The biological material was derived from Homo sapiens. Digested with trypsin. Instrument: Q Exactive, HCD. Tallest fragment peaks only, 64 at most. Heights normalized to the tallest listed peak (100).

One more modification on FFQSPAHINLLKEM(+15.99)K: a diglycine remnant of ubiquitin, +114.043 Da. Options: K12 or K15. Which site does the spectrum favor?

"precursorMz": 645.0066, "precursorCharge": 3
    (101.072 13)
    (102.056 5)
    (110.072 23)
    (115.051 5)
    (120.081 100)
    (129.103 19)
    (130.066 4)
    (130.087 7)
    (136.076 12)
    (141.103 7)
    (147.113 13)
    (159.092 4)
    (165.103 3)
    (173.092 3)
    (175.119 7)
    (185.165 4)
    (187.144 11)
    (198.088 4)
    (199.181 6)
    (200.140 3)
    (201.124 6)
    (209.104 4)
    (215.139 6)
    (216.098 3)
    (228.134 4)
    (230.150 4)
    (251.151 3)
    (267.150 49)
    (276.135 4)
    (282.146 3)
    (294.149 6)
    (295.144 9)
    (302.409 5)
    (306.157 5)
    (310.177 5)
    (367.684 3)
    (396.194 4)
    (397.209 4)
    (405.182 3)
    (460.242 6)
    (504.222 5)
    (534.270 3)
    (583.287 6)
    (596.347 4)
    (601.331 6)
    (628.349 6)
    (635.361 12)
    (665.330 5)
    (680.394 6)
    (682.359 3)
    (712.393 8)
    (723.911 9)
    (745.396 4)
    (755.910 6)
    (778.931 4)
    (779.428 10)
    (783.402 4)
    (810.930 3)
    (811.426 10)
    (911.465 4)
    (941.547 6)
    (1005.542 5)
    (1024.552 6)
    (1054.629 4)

With the modification on K12 there is a fit to y1 at 147.113 and y2 at 294.149; with it on K15 there is not. The modification is located at K12, i.e. FFQSPAHINLLK(+114.04)EM(+15.99)K.

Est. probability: 99%
Peak assignments: 101.072 Imm-Q, 102.056 Imm-E, 110.072 Imm-H, 120.081 Imm-F, 129.103 y1-H2O, 130.087 y1-NH3, 147.113 y1, 198.088 int. QS-H2O, 200.140 int. IN-CO, 209.104 int. AH, 216.098 int. QS, 228.134 int. IN, 230.150 y2-CH4SO, 251.151 int. HI, 267.150 a2, 276.135 int. FQ, 294.149 y2, 295.144 b2, 306.157 int. PAH, 405.182 y3-H2O, 596.347 y9-CH4SO++, 601.331 y4-CH4SO, 628.349 y9++, 665.330 y4, 680.394 y11-CH4SO++, 712.393 y11++, 755.910 b12++, 810.930 y13-H2O++, 811.426 b13-H2O++, 941.547 y7-CH4SO, 1005.542 y7, 1054.629 y8-CH4SO